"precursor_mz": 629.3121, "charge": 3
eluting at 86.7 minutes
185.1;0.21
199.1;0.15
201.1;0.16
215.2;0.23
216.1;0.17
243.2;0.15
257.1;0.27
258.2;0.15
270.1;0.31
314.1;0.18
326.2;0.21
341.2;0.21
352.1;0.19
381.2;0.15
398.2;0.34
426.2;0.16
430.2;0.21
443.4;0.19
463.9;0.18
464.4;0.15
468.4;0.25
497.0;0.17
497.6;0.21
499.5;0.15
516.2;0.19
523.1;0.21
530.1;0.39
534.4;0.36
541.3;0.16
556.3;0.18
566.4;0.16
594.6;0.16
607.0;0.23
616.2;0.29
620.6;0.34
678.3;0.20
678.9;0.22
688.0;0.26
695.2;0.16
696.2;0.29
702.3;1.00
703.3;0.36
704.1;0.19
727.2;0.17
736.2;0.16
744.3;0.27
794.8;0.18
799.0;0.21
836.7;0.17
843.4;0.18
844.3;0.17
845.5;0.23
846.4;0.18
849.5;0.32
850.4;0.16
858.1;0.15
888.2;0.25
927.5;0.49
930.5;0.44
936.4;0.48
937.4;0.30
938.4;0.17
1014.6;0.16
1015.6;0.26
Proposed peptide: [+42.0106]-VQQVPENISFPAEEEK
Est. probability: 98%
Runners-up: none in contention
Molecular formula: C83H128N20O30 | Theoretical neutral mass: 1884.9105 Da | Matched intensity: 25% | Neutral mass: 1884.914 Da
Assigned peaks:
m/z 270.1: b2
m/z 381.2: b3-NH3
m/z 398.2: b3
m/z 534.4: y4
m/z 702.3: y6
m/z 703.3: y6 M+1
m/z 849.5: y7
m/z 850.4: y7 M+1
m/z 936.4: y8
m/z 937.4: y8 M+1

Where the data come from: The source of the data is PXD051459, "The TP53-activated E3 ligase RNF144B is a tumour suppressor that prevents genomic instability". organism=Mus musculus. The sample: material: oncogene-expressing (E1A, HRas G12V) mouse embryonic fibroblasts; genotype: Rnf144b knockdown (shRNA); medium: DMEM with 10% FBS. Proteolytic enzyme: trypsin. Setup: Orbitrap Eclipse, HCD. Fragment tolerance: 0.5 m/z.